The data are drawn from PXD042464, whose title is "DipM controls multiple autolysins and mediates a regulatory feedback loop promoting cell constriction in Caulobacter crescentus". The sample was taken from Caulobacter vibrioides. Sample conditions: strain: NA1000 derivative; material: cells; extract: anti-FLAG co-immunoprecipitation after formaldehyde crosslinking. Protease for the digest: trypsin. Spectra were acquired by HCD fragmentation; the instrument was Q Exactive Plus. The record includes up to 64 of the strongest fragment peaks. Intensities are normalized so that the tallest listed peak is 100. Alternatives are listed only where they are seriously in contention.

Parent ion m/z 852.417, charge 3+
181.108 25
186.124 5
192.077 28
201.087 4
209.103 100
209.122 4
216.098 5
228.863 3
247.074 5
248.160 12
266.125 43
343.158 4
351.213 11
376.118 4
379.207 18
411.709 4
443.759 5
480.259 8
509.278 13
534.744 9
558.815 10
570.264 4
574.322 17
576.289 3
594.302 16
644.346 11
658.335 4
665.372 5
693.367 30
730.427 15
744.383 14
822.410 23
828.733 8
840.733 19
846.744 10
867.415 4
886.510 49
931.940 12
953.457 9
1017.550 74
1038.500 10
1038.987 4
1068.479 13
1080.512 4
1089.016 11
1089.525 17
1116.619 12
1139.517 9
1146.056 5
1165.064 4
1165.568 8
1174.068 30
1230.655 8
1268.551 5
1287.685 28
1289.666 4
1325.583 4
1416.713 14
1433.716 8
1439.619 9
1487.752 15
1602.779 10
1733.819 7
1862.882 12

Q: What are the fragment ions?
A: 248.16 -> y2 +TK, 574.32 -> y6, 730.43 -> y7 +R, 886.51 -> y9 +GV, 443.76 -> y9²⁺, 1017.55 -> y10 +M, 509.28 -> y10²⁺, 1116.62 -> y11 +V, 558.82 -> y11²⁺, 1230.66 -> y12 +N, 1287.69 -> y13 +G, 644.35 -> y13²⁺, 1416.71 -> y14 +E, 1487.75 -> y15 +A, 744.38 -> y15²⁺, 1602.78 -> y16 +D, 1733.82 -> y17 +M, 867.42 -> y17²⁺, 1862.88 -> y18 +E, 931.94 -> y18²⁺, 1038.50 -> y20²⁺ +NV, 1089.02 -> y21²⁺ +T, 1174.07 -> y23²⁺ +GL, 828.73 -> y24³⁺ +H, 209.10 -> b2 +AH, 266.13 -> b3 +G, 379.21 -> b4 +L, 480.26 -> b5 +T, 594.30 -> b6 +N, 693.37 -> b7 +V, 822.41 -> b8 +E, 411.71 -> b8²⁺, 953.46 -> b9 +M, 1068.48 -> b10 +D, 534.74 -> b10²⁺, 1139.52 -> b11 +A, 570.26 -> b11²⁺, 1268.55 -> b12 +E, 1325.58 -> b13 +G, 1439.62 -> b14 +N, 1080.51 -> y21-NH3²⁺, 1165.06 -> y23-H2O²⁺, 1165.57 -> y23-NH3²⁺, 576.29 -> b6-H2O, 181.11 -> a2, 351.21 -> a4, 665.37 -> a7, 846.74 -> prec-NH3³⁺, 201.09 -> int. AE, 216.10 -> int. TN, 247.07 -> int. MD, 376.12 -> int. EMD, 1089.53 -> y21²⁺+i

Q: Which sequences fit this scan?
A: AHGLTNVEMDAEGNVMGVRPGTATK
Match confidence: firm, 99%